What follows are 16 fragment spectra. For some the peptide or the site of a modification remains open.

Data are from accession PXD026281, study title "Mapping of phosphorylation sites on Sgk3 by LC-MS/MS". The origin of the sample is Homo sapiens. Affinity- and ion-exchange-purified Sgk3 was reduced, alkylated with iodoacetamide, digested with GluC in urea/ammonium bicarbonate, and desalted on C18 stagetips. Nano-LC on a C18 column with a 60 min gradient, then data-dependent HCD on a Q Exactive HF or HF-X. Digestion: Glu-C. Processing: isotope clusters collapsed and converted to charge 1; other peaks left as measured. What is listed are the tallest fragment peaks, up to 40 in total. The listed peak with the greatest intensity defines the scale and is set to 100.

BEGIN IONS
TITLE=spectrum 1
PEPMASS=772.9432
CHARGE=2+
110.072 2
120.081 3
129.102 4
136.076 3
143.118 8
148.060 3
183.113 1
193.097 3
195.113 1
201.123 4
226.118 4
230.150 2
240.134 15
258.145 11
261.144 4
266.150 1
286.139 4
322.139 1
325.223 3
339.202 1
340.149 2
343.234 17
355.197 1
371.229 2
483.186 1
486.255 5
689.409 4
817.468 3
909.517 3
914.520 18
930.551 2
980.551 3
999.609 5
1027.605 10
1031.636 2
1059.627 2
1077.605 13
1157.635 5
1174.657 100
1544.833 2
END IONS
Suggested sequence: LSGIPPAPR[Methyl]GVPQIE 0.85 or other 0.15
Mods: methylation on R9 | Bond coverage: 9 of 14
Labelled peaks: y1 +E (148.060); y2 +I (261.144); y4 +PQ (486.255); y8 (909.517); y9 +A (980.551); y10 +P (1077.605); y11 +P (1174.657); b2 +LS (201.123); b3 +G (258.145); b4 +I (371.229); b11 (1059.627); y11-17 (1157.635); b2-18 (183.113); b3-18 (240.134); a3 (230.150); a4 (343.234); a11 (1031.636); internal PP (195.113); internal PQ (226.118); internal PPA (266.150); internal PQI (339.202); internal SGIP (355.197)

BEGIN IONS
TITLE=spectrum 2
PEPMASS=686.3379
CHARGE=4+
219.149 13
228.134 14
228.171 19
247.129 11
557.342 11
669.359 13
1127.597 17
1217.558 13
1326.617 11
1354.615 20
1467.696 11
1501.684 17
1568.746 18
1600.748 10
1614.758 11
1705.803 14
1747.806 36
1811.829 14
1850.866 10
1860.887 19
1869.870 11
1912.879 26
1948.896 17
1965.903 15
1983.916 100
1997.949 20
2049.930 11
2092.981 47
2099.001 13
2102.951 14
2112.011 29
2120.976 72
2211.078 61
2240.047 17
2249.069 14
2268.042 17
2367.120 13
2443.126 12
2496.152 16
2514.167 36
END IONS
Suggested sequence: VKATAGDTHLGGEDFDNRLVNHFVE picked at isotope +1 0.90
Mods: none | Bond coverage: 8 of 24 | Organism: Homo sapiens
Labelled peaks: y2 +VE (247.129); y9 (1127.597); y15 (1747.806); y16 +L (1860.887); y18 +TH (2099.001); y22 (2443.126); y23 +A (2514.167); b2 +VK (228.171); b21 (2211.078); y23-18 (2496.152); internal LGG (228.134)

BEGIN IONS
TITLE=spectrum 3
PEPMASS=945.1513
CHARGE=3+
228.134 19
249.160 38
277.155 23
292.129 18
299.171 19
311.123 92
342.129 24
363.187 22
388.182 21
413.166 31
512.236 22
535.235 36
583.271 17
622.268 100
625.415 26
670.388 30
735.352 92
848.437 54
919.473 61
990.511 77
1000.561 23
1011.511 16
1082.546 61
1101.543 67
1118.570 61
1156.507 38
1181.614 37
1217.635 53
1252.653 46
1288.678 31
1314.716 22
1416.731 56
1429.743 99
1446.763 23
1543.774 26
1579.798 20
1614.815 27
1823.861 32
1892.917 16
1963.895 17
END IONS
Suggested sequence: LNKSINPDEAVAYGAAVQAAILSGDKSE picked at isotope +2 0.99
Mods: none | Bond coverage: 17 of 27 | Organism: Homo sapiens
Labelled peaks: y3 +KSE (363.187); y5 +GD (535.235); y6 +S (622.268); y7 +L (735.352); y8 +I (848.437); y9 +A (919.473); y10 +A (990.511); y11 +Q (1118.570); y12 +V (1217.635); y13 +A (1288.678); y15 +GA (1416.731); y16 +Y (1579.798); b2 +LN (228.134); b6 (670.388); b9 +PDE (1011.511); b10 +A (1082.546); b11 +V (1181.614); b12 +A (1252.653); b15 +YGA (1543.774); b16 +A (1614.815); y11-17 (1101.543); internal AYG (292.129); internal AVQ (299.171); internal PDE (342.129); internal SGDK (388.182); internal PDEA (413.166); internal PDEAV (512.236); internal PDEAVA (583.271)

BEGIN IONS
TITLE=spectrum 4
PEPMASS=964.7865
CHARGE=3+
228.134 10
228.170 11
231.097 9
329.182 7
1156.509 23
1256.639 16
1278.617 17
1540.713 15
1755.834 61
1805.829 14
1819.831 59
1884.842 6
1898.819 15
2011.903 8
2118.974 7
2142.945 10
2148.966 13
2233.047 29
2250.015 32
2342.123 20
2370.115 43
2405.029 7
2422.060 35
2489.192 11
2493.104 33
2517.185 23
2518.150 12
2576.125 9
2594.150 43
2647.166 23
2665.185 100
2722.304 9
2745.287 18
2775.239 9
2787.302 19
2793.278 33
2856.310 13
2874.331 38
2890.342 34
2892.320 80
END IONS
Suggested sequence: VKATAGDTHLGGEDFDNRLVNHFVEE + a sodium ion in place of a proton (+21.982 Da) (site open) 0.90
Organism: Homo sapiens
Labelled peaks: y10 (1256.639); y12 +FD[Cation:Na] (1540.713); y16 (1898.819); y17 +L (2011.903); y18 +H (2148.966); y19 +T (2250.015); y21 +GD (2422.060); y22 +A (2493.104); y23 +T (2594.150); y24 +A (2665.185); y25 +K (2793.278); b2 +VK (228.170); b21 (2233.047); b22 +H (2370.115); b23 +F (2517.185); b25 +VE (2745.287); y21-17 (2405.029); y23-18 (2576.125); y24-18 (2647.166); a22 (2342.123); a23 (2489.192); internal LGG (228.134)

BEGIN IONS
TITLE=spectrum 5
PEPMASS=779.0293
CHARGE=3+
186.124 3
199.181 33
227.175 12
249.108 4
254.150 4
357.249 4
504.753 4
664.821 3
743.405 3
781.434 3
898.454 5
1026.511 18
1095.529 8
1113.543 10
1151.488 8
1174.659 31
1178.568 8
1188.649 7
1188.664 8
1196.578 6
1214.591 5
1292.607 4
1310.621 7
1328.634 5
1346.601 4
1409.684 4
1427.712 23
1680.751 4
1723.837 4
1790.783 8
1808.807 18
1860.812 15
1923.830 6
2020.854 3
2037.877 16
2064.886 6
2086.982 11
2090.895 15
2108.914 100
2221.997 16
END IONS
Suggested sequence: IIANDQGNRTTPSYVAFTDTE with a sodium ion in place of a proton (+21.982 Da); the site is not settled 0.20 or ILANDQGNRTTPSYVAFTDTE plus a sodium ion in place of a proton (+21.982 Da), site not determined 0.20 or other 0.60
The sequence fits with Ile and with Leu.
Labelled peaks, assuming the first: y2 +TE (249.108); y10 (1151.488); y15 (1680.751); y16 +Q (1808.807); y17 +D (1923.830); y18 +N (2037.877); y19 +A (2108.914); y20 +I (2221.997); b2 +II (227.175); b19 (2086.982); y16-18 (1790.783); y18-17 (2020.854); y19-18 (2090.895); a2 (199.181)

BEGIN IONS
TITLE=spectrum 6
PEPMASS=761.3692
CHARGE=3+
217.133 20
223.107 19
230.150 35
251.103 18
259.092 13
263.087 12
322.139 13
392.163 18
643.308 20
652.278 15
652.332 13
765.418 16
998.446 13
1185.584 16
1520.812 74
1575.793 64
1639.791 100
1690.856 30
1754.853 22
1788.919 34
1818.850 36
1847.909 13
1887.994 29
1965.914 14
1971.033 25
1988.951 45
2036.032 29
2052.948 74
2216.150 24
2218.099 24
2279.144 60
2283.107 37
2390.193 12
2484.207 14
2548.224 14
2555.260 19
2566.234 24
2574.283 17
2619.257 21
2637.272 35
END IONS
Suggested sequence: TKSFYPEEVSSM[Dioxidation]VLTKM[Oxidation]KE 0.35 or other 0.65
Labelled peaks: y5 (652.332); y6 +L (765.418); y15 (1818.850); y16 +F (1965.914); y17 +S (2052.948); b2 +TK (230.150); y15-64 (1754.853); y17-64 (1988.951)

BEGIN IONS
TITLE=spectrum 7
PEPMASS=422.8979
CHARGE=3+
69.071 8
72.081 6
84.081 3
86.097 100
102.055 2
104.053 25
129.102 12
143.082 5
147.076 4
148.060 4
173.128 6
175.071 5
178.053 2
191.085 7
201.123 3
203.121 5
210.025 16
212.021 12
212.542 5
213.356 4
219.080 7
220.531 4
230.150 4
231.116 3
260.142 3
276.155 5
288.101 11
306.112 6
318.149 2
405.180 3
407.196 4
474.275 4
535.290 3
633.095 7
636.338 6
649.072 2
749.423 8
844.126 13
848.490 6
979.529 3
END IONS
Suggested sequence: ISSMVLTKMKE 0.98
Mods: none | Bond coverage: 9 of 10
Labelled peaks: y1 +E (148.060); y2 +K (276.155); y3 +M (407.196); y4 +K (535.290); y5 +T (636.338); y6 +L (749.423); y7 +V (848.490); y8 +M (979.529); b2 +IS (201.123); a2 (173.128); internal SS-28 (147.076); internal SS (175.071); internal SM-28 (191.085); internal MV-28 (203.121); internal SM (219.080); internal TK (230.150); internal MV (231.116); internal KM (260.142); internal SSM-18 (288.101); internal SSM (306.112); internal SMV (318.149); internal SSMV (405.180); internal LTKM (474.275); Imm-V (72.081); Imm-K-17 (84.081); Imm-L/I (86.097); Imm-E (102.055); Imm-M (104.053)

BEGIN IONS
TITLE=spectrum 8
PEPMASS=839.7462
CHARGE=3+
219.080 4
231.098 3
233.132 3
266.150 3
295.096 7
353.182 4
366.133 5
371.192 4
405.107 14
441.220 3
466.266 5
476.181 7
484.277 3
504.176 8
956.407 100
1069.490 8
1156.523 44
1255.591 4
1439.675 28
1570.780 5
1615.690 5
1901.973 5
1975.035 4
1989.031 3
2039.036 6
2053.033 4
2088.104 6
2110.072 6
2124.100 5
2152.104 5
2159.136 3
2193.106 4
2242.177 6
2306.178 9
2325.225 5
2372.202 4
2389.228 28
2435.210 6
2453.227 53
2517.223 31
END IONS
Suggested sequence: MLM[Dioxidation]AHAVTQLANRTPGKEAVAM[Oxidation]E 0.20 or M[Dioxidation]LMAHAVTQLANRTPGKEAVAM[Oxidation]E 0.15 or other 0.65
Too few site-determining ions to place the modification firmly.
Labelled peaks, assuming the first: y2 +M[Oxidation]E (295.096); y3 +A (366.133); y18 (1901.973); y19 +H (2039.036); y20 +A (2110.072); b14 (1570.780); b19 (2053.033); b20 +V (2152.104); y2-64 (231.098); y19-64 (1975.035); b22-64 (2306.178); a20 (2124.100); precursor (2517.223)

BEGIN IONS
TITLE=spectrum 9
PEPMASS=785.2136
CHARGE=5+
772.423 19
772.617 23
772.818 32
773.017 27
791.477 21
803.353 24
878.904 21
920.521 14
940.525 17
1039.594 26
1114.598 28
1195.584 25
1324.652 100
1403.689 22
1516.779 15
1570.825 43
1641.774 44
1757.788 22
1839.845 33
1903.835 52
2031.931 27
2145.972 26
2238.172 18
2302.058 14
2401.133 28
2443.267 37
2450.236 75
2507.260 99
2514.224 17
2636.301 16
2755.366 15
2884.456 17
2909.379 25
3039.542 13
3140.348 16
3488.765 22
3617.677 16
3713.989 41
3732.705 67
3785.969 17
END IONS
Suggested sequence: HALLAYTLGVKQLIVGVNKM[Oxidation]DSTEPPYSQK[Dimethyl]RYEE 0.25 or HALLAYTLGVKQLIVGVNKM[Oxidation]DSTEPPYSQKR[Dimethyl]YEE 0.10 or other 0.65
Too few site-determining ions to place the modification firmly.
Labelled peaks, assuming the first: y10 (1324.652); y13 +STE (1641.774); y14^2 +D (878.904); y15 +M[Oxidation] (1903.835); y16 +K (2031.931); y17 +N (2145.972); y19 +GV (2302.058); y20 +V (2401.133); y21 +I (2514.224); y23 +QL (2755.366); y26 +GVK (3039.542); b9 (940.525); b10 +V (1039.594); y15-64 (1839.845)

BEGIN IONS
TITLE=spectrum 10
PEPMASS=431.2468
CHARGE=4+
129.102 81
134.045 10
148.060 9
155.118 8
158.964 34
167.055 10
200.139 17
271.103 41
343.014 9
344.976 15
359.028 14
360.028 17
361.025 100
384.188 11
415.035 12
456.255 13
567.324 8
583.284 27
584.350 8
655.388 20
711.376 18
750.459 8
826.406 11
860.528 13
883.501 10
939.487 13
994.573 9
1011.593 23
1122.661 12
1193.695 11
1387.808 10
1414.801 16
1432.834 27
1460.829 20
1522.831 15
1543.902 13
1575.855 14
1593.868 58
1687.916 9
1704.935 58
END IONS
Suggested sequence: KALRDAKLDKAQIHD 0.99
Mods: none | Bond coverage: 11 of 14
Labelled peaks: y1 +D (134.045); y2 +H (271.103); y3 +I (384.188); y5 +AQ (583.284); y6 +K (711.376); y7 +D (826.406); y8 +L (939.487); y13 (1522.831); y14 +A (1593.868); b2 +KA (200.139); b5 +LRD (584.350); b6 +A (655.388); b9 +KLD (1011.593); y14-18 (1575.855); b5-17 (567.324); b9-17 (994.573); b10-17 (1122.661); b11-17 (1193.695); internal ALRD (456.255)

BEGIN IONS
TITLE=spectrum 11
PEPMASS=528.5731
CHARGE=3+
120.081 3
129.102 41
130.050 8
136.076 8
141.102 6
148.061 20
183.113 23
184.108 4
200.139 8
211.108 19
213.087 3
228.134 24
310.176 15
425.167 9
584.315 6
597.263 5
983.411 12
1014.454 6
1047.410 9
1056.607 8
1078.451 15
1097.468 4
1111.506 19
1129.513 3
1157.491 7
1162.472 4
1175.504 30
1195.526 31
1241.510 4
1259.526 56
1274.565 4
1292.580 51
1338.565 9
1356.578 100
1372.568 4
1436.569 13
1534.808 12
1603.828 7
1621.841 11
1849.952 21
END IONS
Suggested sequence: INPPDDM[Oxidation]EW[Dioxidation]KKY 0.35 or other 0.65
Labelled peaks: y2 +KY (310.176); y8 (1162.472); y9 +P (1259.526); y10 +P (1356.578); b2 +IN (228.134); y9-64 (1195.526); y9-18 (1241.510); y10-64 (1292.580); y10-18 (1338.565); b2-17 (211.108); a2 (200.139); internal PPDD (425.167); Imm-Y (136.076)

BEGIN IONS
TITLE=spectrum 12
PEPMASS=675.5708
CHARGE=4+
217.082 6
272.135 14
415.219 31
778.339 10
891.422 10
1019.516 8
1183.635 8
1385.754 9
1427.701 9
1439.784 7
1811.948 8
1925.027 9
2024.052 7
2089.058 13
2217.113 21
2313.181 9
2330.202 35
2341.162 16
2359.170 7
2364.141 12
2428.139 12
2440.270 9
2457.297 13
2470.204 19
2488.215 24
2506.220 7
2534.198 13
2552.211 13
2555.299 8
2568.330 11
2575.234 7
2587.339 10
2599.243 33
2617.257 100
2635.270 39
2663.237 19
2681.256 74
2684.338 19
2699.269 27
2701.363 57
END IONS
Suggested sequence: no reliable match

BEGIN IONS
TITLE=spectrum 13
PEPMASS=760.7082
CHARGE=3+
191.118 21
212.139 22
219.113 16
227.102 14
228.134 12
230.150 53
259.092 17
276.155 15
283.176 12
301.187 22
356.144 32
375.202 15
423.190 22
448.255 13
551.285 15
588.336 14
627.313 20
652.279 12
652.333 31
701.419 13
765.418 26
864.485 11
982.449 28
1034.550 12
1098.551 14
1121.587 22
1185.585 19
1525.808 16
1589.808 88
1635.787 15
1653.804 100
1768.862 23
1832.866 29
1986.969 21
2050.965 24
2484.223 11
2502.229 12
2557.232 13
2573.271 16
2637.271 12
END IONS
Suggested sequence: TKAFYPEEISSM[Dioxidation]VLTKM[Oxidation]KE 0.80 or other 0.20
Labelled peaks: y2 +KE (276.155); y3 +M[Oxidation] (423.190); y4 +K (551.285); y5 +T (652.333); y6 +L (765.418); y7 +V (864.485); y15 (1832.866); y17 +AF (2050.965); b2 +TK (230.150); b3 +A (301.187); b4 +F (448.255); y5-64 (588.336); y6-64 (701.419); y15-64 (1768.862); b2-18 (212.139); b3-18 (283.176); b17-18 (1986.969); internal PEE (356.144)

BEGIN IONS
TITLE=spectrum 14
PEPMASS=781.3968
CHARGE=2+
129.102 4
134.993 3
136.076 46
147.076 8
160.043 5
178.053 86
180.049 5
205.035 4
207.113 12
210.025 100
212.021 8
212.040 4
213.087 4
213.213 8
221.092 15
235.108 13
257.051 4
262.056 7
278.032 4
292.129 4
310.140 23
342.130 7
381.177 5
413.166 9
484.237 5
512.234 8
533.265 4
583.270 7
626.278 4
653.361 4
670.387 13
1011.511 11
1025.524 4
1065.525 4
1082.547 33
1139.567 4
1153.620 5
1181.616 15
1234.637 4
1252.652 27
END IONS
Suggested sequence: LNKSINPDEAVAYGA 0.90
Mods: none | Bond coverage: 6 of 14
Labelled peaks: y2 +GA (147.076); y3 +Y (310.140); y4 +A (381.177); b6 (670.387); b9 +PDE (1011.511); b10 +A (1082.547); b11 +V (1181.616); b12 +A (1252.652); y3-18 (292.129); b6-17 (653.361); b10-17 (1065.525); b10-17^2 (533.265); b12-18 (1234.637); a11 (1153.620); internal PDE (342.130); internal PDEA (413.166); internal PDEAV (512.234); internal PDEAVA (583.270); Imm-Y (136.076)

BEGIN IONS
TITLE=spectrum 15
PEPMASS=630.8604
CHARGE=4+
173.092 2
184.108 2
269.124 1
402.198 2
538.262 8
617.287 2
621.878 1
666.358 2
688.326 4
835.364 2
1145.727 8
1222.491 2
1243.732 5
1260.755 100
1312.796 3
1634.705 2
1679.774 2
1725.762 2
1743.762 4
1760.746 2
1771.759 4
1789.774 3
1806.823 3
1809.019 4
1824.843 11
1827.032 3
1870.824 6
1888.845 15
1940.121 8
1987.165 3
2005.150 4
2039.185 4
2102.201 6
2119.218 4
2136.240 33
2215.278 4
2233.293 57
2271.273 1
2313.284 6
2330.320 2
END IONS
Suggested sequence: ATNPPVIQEEKPKKKKKAQEDL picked at isotope +1 0.90
Mods: none | Bond coverage: 7 of 21 | Organism: Homo sapiens
Labelled peaks: y11 (1312.796); y15 (1827.032); y16 +I (1940.121); y17 +V (2039.185); y18 +P (2136.240); y19 +P (2233.293); b2 +AT (173.092); y15-18 (1809.019); y18-17 (2119.218); y19-18 (2215.278); y20-17 (2330.320); b3-18 (269.124)

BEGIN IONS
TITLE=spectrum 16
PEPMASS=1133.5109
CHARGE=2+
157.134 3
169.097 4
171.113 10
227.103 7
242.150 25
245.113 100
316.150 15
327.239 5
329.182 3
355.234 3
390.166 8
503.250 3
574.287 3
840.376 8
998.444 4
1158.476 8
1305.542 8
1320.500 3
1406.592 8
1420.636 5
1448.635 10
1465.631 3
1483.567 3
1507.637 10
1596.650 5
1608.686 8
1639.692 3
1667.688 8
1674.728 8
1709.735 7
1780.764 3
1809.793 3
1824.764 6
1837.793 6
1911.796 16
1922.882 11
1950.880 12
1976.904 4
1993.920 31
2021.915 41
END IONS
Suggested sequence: GIAISDTTTTFC[Carbamidomethyl]GTPEYLAPE plus a sodium ion in place of a proton (+21.982 Da), site not determined 0.90
Organism: Homo sapiens
Labelled peaks: y2 +PE (245.113); y3 +A (316.150); y7 (840.376); y9 +GT (998.444); y10 +C[Carbamidomethyl] (1158.476); y11 +F (1305.542); y12 +T (1406.592); y13 +T (1507.637); y14 +T (1608.686); y15 +T (1709.735); y16 +D (1824.764); y17 +S (1911.796); b2 +GI (171.113); b3 +A (242.150); b4 +I (355.234); b16 (1674.728); b17 +Y (1837.793); b18 +L (1950.880); b19 +A (2021.915); y2-18 (227.103); y5-18 (574.287); a4 (327.239); a17 (1809.793); a18 (1922.882); a19 (1993.920); internal AP (169.097)